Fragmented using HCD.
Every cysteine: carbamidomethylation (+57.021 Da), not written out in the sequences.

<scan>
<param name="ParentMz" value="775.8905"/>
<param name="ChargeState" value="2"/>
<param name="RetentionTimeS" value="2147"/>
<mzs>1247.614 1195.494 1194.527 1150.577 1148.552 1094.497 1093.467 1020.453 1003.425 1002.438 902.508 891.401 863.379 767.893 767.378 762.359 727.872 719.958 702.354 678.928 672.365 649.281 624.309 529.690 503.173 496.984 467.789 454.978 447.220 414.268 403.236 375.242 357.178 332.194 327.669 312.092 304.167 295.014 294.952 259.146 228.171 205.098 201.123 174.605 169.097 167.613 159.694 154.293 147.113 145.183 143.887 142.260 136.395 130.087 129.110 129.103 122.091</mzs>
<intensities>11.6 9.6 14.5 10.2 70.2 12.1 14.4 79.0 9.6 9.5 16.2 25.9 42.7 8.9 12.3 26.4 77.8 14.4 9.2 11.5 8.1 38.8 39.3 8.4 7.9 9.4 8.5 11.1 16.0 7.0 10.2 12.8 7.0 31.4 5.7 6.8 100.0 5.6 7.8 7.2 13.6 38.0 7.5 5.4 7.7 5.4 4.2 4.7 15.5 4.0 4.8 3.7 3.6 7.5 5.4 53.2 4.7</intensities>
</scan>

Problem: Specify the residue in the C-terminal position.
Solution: Residue: lysine (K).

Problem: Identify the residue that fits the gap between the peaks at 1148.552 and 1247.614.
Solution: A residue mass of 99.068, that of valine (V), matches the observed gap of 99.062.

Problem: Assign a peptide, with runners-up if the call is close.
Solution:
- FGVVKEEISDDNAK (confidence 99%)

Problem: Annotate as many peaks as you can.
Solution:
mz,ion
147.113,y1
332.194,y3
447.220,y4
649.281,y6
762.359,y7
891.401,y8
1020.453,y9
1148.552,y10
1247.614,y11
624.309,y11++
702.354,y13++
205.098,b2
304.167,b3
403.236,b4
902.508,b8
129.103,y1-H2O
130.087,y1-NH3
201.123,y2-NH3
1002.438,y9-H2O
1003.425,y9-NH3
375.242,a4
767.378,prec-NH3++
228.171,int. VK

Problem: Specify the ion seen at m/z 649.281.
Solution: The signal at m/z 649.281 is annotated y6: the last 6 residues (SDDNAK), charge 1+.

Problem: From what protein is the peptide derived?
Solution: Segment polarity protein dishevelled homolog DVL-3 (DVL3, Q92997), residues 53 to 66.

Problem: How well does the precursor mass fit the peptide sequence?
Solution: The expected m/z is 775.8885, making the error +2.6 ppm.